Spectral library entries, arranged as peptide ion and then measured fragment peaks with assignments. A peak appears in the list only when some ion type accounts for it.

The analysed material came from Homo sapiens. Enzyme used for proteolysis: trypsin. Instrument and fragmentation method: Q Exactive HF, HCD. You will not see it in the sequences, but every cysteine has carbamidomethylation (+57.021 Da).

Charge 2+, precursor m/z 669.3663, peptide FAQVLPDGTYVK
101.07	65	immonium Q
120.08	81	immonium F
129.10	32	y1-H2O
130.09	13	y1-NH3
136.08	34	immonium Y
147.11	27	y1
191.12	21	a2
200.14	18	internal QV-CO
219.11	23	b2
228.14	14	internal QV
299.17	13	internal AQV
347.17	60	b3
390.20	14	y7^2
446.24	19	b4
567.31	31	y5
633.29	16	internal PDGTYV
682.34	29	y6
761.39	14	y7-H2O
779.40	100	y7
892.49	22	y8
Confidence: secure, 99%

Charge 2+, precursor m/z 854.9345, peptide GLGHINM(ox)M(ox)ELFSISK
120.08	76	immonium F
129.10	84	y1-H2O
143.12	39	a2
147.11	45	y1
234.15	95	y2
337.20	42	a4
365.19	69	b4
434.27	45	y4
450.29	38	a5
478.28	65	b5
508.23	24	b9^2
581.33	33	y5
738.37	24	b13^2
822.93	80	parent-CH4SO^2
823.43	100	parent-CH4SO^2 13C
845.92	35	parent-H2O^2
846.42	40	parent-NH3^2
1167.59	33	y10-CH4SO
Confidence: secure, 99%

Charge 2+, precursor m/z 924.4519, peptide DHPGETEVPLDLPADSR
175.12	9	y1
225.10	15	a2
253.09	100	b2
262.15	48	y2
284.12	13	internal PGE
385.17	6	internal PGET
514.22	19	internal PGETE
536.21	10	b5
545.27	21	y5
613.29	27	internal PGETEV
658.36	49	y6
766.31	12	b7
798.40	27	y15^2
865.37	26	b8
915.93	14	parent-NH3^2
983.52	98	y9
1082.58	16	y10
1190.54	10	b11
1211.63	8	y11
1303.63	6	b12
1312.68	13	y12
Confidence: secure, 99%

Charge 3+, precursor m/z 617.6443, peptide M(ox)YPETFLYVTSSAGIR
136.08	81	immonium Y
175.12	13	y1
283.11	24	a2
345.23	10	y3
503.30	24	y5
588.30	7	internal PETFL
590.33	44	y6
691.38	100	y7
767.31	9	b6-H2O
785.33	17	b6
790.45	38	y8
898.40	24	b7
1061.46	8	b8
Confidence: secure, 99%